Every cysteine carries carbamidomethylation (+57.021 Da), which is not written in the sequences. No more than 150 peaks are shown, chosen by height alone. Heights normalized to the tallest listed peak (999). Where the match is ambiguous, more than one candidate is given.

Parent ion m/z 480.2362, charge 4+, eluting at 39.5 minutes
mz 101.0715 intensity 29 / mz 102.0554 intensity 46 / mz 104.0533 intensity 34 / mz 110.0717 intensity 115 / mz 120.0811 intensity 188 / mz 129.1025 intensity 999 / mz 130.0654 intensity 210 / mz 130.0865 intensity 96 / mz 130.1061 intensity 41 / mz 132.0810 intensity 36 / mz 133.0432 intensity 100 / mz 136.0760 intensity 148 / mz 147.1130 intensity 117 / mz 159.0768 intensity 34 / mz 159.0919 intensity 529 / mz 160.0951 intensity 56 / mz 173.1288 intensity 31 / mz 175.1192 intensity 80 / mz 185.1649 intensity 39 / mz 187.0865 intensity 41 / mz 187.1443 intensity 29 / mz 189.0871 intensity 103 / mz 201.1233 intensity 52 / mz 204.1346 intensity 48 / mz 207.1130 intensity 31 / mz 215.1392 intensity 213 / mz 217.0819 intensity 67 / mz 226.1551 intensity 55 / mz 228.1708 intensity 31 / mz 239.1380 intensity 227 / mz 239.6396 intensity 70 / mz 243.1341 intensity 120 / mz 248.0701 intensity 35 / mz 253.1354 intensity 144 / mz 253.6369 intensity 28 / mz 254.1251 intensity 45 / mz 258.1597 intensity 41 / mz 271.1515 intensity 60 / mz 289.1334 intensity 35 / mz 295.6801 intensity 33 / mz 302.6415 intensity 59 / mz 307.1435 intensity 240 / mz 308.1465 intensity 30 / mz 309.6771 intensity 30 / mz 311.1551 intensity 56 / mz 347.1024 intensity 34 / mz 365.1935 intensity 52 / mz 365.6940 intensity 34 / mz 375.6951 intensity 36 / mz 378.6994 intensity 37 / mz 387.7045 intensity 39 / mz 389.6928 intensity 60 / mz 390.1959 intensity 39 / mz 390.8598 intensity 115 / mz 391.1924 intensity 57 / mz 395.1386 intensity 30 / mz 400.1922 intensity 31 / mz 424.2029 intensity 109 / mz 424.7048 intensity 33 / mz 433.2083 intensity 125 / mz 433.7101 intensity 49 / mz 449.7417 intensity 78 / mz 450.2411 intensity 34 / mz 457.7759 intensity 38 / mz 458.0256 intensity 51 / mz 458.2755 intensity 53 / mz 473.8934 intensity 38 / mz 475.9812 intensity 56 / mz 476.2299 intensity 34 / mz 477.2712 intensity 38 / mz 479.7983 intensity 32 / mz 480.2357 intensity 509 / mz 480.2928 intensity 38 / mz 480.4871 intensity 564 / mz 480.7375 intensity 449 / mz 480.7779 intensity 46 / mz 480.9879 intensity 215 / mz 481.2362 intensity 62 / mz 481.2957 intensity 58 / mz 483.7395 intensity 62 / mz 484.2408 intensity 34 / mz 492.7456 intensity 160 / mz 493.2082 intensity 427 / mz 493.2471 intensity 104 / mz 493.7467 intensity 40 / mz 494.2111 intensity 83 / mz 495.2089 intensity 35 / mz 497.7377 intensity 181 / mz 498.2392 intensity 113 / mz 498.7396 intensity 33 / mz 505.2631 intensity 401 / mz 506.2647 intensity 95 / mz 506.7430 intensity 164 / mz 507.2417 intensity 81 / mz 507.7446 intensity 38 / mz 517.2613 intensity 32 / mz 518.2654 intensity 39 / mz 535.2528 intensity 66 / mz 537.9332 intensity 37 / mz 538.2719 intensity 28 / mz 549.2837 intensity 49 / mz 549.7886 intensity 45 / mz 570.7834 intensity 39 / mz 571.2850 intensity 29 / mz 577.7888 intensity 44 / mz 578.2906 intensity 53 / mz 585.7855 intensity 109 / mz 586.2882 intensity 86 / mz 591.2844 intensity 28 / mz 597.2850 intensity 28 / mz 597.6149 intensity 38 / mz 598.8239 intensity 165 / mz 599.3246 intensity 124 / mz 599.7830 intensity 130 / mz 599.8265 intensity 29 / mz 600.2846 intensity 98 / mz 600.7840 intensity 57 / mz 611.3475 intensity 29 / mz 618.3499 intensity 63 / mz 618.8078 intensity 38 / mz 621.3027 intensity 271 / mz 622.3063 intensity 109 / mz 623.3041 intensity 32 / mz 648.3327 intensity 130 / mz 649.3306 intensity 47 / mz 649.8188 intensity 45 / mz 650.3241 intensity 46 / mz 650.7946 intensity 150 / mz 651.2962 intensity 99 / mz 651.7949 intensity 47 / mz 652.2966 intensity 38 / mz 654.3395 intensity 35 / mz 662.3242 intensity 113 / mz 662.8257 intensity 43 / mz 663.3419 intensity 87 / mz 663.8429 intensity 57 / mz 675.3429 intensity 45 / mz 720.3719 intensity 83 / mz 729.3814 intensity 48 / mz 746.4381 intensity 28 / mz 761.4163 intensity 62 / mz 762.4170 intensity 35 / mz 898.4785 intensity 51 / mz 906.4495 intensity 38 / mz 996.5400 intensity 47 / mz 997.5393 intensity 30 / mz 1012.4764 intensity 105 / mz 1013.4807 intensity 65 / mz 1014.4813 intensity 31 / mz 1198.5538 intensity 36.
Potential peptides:
- NRPHICSFWVKGECK 0.99
Modifications: only the fixed ones
Monoisotopic mass: 1916.9138 Da
Intensity explained: 63%
Cleavages seen: 11 of 14
Precursor neutral mass: 1916.916 Da
Order taken from the database: N1-R2, P3-H4, G12-E13
Explained peaks: y1-18 = 129.1025, p^4 isotope = 480.4871, imm. W = 159.0919, p^4 = 480.2357, p^4 2nd isotope = 480.7375, y4 = 493.2082, b4 = 505.2631, y5 = 621.3027, y2 = 307.1435, p^4 3rd isotope = 480.9879, imm. F = 120.0811, b8-18^2 = 497.7377, b8^2 = 506.7430, y10^2 = 650.7946, b4^2 = 253.1354, b9^2 = 599.7830, b7^2 = 433.2083, y1 = 147.1130, imm. H = 110.0717, b8-18^2 isotope = 498.2392, y5 isotope = 622.3063, b7-18^2 = 424.2029, b8 = 1012.4764, imm. C(cam) = 133.0432, y10^2 isotope = 651.2962, b9^2 isotope = 600.2846, y1-17 = 130.0865, b4 isotope = 506.2647, y6 = 720.3719, y4 isotope = 494.2111, b8^2 isotope = 507.2417, b8 isotope = 1013.4807, b5 = 618.3499, b6^2 = 389.6928, b2 = 271.1515, y5-17^2 = 302.6415, b9^2 2nd isotope = 600.7840, imm. W isotope = 160.0951, p-17^4 = 475.9812, y5^2 = 311.1551, b7^2 isotope = 433.7101, y10^2 2nd isotope = 651.7949, imm. E = 102.0554, b2-17 = 254.1251, y1-18 isotope = 130.1061, b6^2 isotope = 390.1959, y9^2 = 570.7834, a4 = 477.2712, b8^2 2nd isotope = 507.7446, y10^2 3rd isotope = 652.2966, y7 = 906.4495, b13^3 = 537.9332, b9 = 1198.5538, internal CS = 248.0701, y2-18 = 289.1334, internal GEC = 347.1024, p-17^4 isotope = 476.2299, b8-18^2 2nd isotope = 498.7396, b7-18^2 isotope = 424.7048, y5 2nd isotope = 623.3041, internal VK = 228.1708, b9^3 = 400.1922, b8 2nd isotope = 1014.4813, y2 isotope = 308.1465, b5^2 = 309.6771, internal CSF = 395.1386, y9^2 isotope = 571.2850, b13^3 isotope = 538.2719, b4^2 isotope = 253.6369

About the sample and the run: Source species: Homo sapiens. Recorded for this sample: strain: K562; material: nuclear fraction; extract: total protein; method: nanoLC-MS/MS Q Exactive Plus, data-dependent; fraction: unfractionated. Proteins were digested with trypsin. Acquired with HCD fragmentation.